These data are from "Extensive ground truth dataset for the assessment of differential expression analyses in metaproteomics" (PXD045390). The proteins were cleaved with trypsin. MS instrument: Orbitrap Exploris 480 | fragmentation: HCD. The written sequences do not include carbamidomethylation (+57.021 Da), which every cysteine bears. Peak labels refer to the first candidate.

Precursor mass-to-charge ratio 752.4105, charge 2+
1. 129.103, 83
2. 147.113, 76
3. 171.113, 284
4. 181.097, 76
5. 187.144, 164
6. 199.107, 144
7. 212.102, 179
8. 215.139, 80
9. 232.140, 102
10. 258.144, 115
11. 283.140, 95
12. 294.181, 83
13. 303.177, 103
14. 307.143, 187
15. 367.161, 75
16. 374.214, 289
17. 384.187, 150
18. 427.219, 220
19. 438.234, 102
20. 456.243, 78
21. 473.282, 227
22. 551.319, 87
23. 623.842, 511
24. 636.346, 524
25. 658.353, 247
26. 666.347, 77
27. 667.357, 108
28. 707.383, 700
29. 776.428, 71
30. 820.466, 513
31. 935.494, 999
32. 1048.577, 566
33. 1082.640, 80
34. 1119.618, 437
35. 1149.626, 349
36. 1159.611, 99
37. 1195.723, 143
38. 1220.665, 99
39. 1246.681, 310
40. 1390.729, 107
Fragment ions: y2 +GR at 232.14, y3 +A at 303.18, y4 +A at 374.21, y5 +V at 473.28, y6 +Y at 636.35, y7 +A at 707.38, y8 +L at 820.47, y9 +D at 935.49, y10 +L at 1048.58, y11 +T at 1149.63, y12 +P at 1246.68, y12^2 at 623.84, y13^2 +S at 667.36, y14 +G at 1390.73, b2 +LG at 171.11, b3 +S at 258.14, b5 +PT at 456.24, y13-18^2 at 658.35, b5-18 at 438.23, b6-18 at 551.32, b7-18 at 666.35, internal PT-18 at 181.10, internal TL-28 at 187.14, internal PT at 199.11, internal TL at 215.14, internal PTLD at 427.22
Top hit: LGSPTLDLAYVAAGR
Reliability: near certain, 99%
Elemental formula: C67H110N18O21 | Theoretical neutral mass: 1502.8093 Da | Precursor mass error: -1.9 ppm | Cleavages seen: 13 of 14 | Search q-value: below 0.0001 | Measured neutral mass: 1502.806 Da